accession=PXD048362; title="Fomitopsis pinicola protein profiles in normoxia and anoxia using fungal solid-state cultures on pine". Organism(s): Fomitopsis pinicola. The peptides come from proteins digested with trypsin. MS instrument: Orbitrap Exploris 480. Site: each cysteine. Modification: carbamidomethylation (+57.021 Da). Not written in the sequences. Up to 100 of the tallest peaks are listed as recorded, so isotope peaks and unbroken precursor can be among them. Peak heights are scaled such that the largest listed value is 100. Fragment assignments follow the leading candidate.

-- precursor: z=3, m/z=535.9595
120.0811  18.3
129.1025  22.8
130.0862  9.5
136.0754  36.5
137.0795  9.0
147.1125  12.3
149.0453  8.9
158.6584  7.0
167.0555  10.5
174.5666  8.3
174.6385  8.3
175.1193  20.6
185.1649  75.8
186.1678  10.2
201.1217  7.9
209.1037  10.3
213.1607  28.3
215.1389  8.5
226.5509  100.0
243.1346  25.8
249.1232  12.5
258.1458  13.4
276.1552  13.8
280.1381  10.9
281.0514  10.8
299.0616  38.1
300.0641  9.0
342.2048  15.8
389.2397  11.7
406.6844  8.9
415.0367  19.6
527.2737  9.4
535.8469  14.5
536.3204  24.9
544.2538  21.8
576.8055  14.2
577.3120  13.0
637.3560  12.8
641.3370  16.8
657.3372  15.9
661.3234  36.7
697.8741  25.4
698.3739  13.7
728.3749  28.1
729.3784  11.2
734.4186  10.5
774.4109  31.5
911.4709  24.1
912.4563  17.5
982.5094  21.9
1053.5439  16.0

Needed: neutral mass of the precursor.
Take the m/z, subtract 1.00728, multiply what remains by 3, and you get 1604.857 Da.

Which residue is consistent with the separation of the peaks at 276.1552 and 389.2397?
A difference of 113.0845 is observed; it matches leucine or isoleucine (L/I), residue mass 113.0841.

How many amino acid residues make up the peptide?
Number of residues: 14.

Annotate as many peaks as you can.
y1 = 147.1125 | y2 = 276.1552 | y3 = 389.2397 | y5 = 637.3560 | b5 = 544.2538 | b6 = 657.3372 | b7 = 728.3749 | y1-H2O = 129.1025 | y1-NH3 = 130.0862 | y2-H2O = 258.1458 | b10-NH3 = 1053.5439 | b10-NH3^2 = 527.2737 | internal AHA = 280.1381 | immonium F = 120.0811 | immonium Y = 136.0754 | immonium Y+i = 137.0795 | b7+i = 729.3784

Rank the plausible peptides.
1. YTAHALALQTFIEK | 99%
Apparently also in the isolation window: LVLEVAAHLGENSVR (3+), giving y1 = 175.1193 | b2 = 213.1607 | y6 = 661.3234 | y7 = 774.4109 | y8 = 911.4709 | y9 = 982.5094